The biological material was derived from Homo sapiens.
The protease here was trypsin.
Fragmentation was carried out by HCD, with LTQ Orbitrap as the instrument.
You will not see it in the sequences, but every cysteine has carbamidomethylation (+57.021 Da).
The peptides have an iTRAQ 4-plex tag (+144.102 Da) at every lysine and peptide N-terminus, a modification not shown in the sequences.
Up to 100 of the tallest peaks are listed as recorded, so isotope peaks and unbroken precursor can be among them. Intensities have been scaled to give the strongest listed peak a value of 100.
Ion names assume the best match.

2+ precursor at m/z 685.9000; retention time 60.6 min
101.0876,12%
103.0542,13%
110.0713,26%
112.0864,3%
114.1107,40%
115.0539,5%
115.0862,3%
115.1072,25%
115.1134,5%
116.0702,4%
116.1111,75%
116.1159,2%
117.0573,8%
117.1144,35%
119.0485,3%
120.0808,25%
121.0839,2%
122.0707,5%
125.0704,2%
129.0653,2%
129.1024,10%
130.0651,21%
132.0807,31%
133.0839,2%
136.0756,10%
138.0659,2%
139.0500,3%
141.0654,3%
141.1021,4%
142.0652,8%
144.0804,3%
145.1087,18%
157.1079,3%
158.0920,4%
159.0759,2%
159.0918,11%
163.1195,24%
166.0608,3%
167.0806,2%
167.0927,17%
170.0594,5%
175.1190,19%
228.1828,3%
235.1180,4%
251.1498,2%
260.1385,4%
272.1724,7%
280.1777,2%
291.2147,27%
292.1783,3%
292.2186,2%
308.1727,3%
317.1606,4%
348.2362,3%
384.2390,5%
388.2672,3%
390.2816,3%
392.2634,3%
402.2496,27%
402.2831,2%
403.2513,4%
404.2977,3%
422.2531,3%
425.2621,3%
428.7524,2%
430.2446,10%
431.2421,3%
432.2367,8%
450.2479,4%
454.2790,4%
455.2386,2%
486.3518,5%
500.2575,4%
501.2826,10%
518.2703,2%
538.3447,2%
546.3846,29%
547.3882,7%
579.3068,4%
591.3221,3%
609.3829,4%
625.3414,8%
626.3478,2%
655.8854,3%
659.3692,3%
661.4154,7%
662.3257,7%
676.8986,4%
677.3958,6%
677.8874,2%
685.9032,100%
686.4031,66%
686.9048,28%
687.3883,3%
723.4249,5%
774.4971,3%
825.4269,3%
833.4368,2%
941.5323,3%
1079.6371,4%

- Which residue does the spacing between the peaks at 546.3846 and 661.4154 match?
  The residue matching the gap of 115.0308 is aspartate (D), residue mass 115.0269.

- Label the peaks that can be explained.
  112.0864: imm(R-NH3), 114.1107: reporter, 115.1072: reporter, 115.1134: reporter, 116.1111: reporter, 116.1159: reporter, 117.1144: reporter, 120.0808: imm(F), 121.0839: imm(F) 13C, 145.1087: cleaved tag, 157.1079: y1-H2O, 158.0920: y1-NH3, 175.1190: y1, 292.1783: b1, 422.2531: a3, 432.2367: b3-H2O, 450.2479: b3, 546.3846: y3, 547.3882: y3 13C, 579.3068: b4-H2O, 661.4154: y4, 676.8986: precursor-H2O^2, 677.3958: precursor-NH3^2, 685.9032: precursor^2, 686.4031: precursor^2 13C, 686.9048: precursor^2 13C2, 774.4971: y5, 825.4269: b6, 1079.6371: y8

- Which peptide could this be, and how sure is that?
  FASFIDKVR - 99%

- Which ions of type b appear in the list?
  b1, b3 and b6.

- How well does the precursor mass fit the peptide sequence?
  Compared with the calculated m/z (685.9054), the error amounts to -7.8 ppm.

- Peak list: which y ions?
  y1, y3, y4, y5 and y8.

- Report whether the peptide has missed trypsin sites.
  Missed cleavage count: 1; located after K7.